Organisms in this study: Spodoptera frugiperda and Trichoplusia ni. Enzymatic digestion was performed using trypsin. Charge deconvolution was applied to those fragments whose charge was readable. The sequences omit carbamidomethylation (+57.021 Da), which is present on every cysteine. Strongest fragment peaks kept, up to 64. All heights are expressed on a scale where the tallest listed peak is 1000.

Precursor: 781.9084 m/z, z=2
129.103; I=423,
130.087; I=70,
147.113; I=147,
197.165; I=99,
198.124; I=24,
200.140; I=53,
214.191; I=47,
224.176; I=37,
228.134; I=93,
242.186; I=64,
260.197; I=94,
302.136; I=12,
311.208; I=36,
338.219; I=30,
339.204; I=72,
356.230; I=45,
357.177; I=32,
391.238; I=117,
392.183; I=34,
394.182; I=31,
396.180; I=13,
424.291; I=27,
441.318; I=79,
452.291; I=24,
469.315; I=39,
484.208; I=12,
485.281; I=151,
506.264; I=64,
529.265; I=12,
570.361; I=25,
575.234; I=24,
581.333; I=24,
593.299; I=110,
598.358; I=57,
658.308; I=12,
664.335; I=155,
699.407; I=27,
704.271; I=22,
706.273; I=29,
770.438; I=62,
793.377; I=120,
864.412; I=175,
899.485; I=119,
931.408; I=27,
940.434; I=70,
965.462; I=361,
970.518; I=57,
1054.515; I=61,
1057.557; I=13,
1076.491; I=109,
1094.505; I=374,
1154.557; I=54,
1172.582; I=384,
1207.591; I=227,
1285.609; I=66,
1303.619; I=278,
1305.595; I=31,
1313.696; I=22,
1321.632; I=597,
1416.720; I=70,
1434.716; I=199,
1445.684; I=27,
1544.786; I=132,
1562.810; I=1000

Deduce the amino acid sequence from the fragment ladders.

The precursor's neutral mass is 1561.802 Da, given m/z 781.9084 and charge 2+.

y ladder, starting at 19.018 for water plus a proton, read from the C-terminus:
y1 147.113: +128.095 = K
y2 260.197: +113.084 = L/I
y3 391.238: +131.041 = M
y4 506.264: +115.026 = D
y5 593.299: +87.035 = S
y6 664.335: +71.036 = A
y7 793.377: +129.042 = E
y8 864.412: +71.035 = A
y9 965.462: +101.050 = T
y10 1094.505: +129.043 = E
y11 1207.591: +113.086 = L/I
y12 1321.632: +114.041 = N
y13 1434.716: +113.084 = L/I
Subtracting the last y ion from MH+: 128.09 = K

We read the b series from the N-terminus, starting from a proton (1.007):
b2 242.186: +241.179 = a mass that would fit K + L/I
b3 356.230: +114.044 = N
b4 469.315: +113.085 = L/I
b5 598.358: +129.043 = E
b6 699.407: +101.049 = T
b7 770.438: +71.031 = A
b8 899.485: +129.047 = E
b9 970.518: +71.033 = A
b10 1057.557: +87.039 = S
b11 1172.582: +115.025 = D
b12 1303.619: +131.037 = M
b13 1416.720: +113.101 = L/I
What remains between the final b ion and the whole peptide (MH+, less water)? 128.08 = K

Assigned peptide KINLETAEASDMIK, theoretical mass 1561.802 Da. The masses do not tell L from I, so that choice is not read from the ladders.

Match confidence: 99%
Explained peaks:
1562.810 → precursor
1321.632 → y12
129.103 → y1-H2O
1172.582 → b11
1094.505 → y10
965.462 → y9
1303.619 → b12
1207.591 → y11
1434.716 → y13
864.412 → y8
664.335 → y6
147.113 → y1
793.377 → y7
899.485 → b8
391.238 → y3
593.299 → y5
1076.491 → y10-H2O
260.197 → y2
228.134 → int(IN)
441.318 → a4
339.204 → b3-NH3
130.087 → y1-NH3
1416.720 → b13
1285.609 → b12-H2O
242.186 → b2
506.264 → y4
770.438 → b7
970.518 → b9
598.358 → b5
200.140 → int(IN-CO)
214.191 → a2
356.230 → b3
469.315 → b4
224.176 → b2-H2O
357.177 → int(NLE)
338.219 → b3-H2O
699.407 → b6
570.361 → a5
581.333 → b5-NH3
452.291 → b4-NH3
1057.557 → b10
302.136 → int(ETA)